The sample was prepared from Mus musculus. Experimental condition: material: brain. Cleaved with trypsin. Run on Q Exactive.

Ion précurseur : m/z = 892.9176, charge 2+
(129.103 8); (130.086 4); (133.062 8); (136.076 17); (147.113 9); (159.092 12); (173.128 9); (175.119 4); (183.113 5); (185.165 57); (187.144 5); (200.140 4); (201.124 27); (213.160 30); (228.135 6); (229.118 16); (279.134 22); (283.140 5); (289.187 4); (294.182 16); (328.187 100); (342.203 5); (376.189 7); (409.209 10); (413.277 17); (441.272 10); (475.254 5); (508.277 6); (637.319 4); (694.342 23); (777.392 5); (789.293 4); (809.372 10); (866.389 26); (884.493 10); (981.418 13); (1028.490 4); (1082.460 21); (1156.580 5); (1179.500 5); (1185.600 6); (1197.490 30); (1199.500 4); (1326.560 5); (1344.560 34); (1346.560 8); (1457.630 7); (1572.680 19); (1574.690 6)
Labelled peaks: 147.113 y1 +K | 294.182 y2 +F | 409.209 y3 +D | 508.277 y4 +V | 637.319 y5 +E | 694.342 y6 +G | 809.372 y7 +N(+0.98) | 866.389 y8 +G | 981.418 y9 +D | 1082.460 y10 +T | 1197.490 y11 +D | 1344.560 y12 +F | 1572.680 y14 +DI | 213.160 b2 +VI | 328.187 b3 +D | 441.272 b4 +I | 129.103 y1-H2O | 130.086 y1-NH3 | 1326.560 y12-H2O | 185.165 a2 | 413.277 a4 | 201.124 internal-ID-CO | 229.118 internal-ID | 342.203 internal-IDI | 376.189 internal-DIF
Peptide candidates: {"VIDIFDTDGN(+0.98)GEVDFK": 0.99}
PTMs: deamidation on N10 | Formula: C79H117N17O30 | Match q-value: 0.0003 | Neutral mass: 1783.821 Da